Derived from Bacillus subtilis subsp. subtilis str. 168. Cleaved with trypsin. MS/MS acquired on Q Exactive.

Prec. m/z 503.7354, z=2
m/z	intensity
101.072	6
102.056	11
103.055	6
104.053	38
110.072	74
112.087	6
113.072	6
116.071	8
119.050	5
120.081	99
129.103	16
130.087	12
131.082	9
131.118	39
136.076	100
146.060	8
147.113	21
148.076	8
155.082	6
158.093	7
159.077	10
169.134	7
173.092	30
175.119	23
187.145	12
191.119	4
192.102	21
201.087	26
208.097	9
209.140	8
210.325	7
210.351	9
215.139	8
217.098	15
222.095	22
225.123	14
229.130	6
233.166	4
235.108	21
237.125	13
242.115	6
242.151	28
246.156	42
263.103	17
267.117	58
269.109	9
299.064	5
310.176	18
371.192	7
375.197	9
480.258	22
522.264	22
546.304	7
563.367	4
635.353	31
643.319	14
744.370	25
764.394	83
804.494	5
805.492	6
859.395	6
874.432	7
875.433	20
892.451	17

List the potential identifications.
FDTYASFR (prob. 99%)

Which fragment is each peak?
112.087: R-NH3 immonium; 120.081: F immonium; 136.076: Y immonium; 158.093: y1-NH3; 175.119: y1; 235.108: a2; 263.103: b2; 480.258: y4; 643.319: y5; 744.370: y6; 859.395: y7

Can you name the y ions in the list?
y1, y4, y5, y6 and y7.

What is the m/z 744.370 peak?
It is y6 at m/z 744.370: the last 6 residues (TYASFR), charge 1+.